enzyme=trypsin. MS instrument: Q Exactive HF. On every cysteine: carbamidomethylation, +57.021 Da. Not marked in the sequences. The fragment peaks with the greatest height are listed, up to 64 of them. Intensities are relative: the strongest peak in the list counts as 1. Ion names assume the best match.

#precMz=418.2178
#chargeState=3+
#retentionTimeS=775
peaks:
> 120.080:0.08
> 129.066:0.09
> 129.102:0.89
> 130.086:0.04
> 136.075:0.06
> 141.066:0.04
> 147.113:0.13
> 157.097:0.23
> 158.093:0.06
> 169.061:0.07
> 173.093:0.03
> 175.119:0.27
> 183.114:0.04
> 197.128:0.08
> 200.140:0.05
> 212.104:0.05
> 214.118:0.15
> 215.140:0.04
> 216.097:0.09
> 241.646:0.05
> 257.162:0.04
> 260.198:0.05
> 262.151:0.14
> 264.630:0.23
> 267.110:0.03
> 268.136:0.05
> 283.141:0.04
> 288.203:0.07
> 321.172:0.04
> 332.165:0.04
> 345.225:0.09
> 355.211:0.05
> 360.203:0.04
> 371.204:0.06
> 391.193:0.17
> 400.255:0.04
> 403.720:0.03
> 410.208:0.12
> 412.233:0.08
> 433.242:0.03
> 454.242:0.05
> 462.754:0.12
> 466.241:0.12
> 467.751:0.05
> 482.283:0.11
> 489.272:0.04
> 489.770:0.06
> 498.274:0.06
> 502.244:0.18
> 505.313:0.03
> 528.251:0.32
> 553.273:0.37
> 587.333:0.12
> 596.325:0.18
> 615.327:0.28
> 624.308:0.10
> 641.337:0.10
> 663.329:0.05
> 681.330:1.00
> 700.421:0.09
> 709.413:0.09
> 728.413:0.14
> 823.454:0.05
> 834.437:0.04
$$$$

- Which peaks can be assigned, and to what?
  y1 175.12, y2 288.20, y3 345.23, y4 482.28, y4^2+ 241.65, y5 596.33, y6 709.41, y6^2+ 355.21, y7 823.45, y7^2+ 412.23, y8^2+ 462.75, y9^2+ 498.27, y1-NH3 158.09, y7-NH3^2+ 403.72, y8-NH3^2+ 454.24, y9-H2O^2+ 489.27, b2-H2O 169.06

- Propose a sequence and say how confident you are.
  EGAATNLNHGLR
Estimated probability: 99%

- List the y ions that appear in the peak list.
  y1, y2, y3, y4, y5, y6, y7, y8 and y9.

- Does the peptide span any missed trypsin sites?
  None were missed.

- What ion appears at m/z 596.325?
  m/z 596.325 represents y5, namely the last 5 residues (NHGLR), charge 1+.

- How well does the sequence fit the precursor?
  m/z calculated: 418.2179. Resulting error: -0.3 ppm.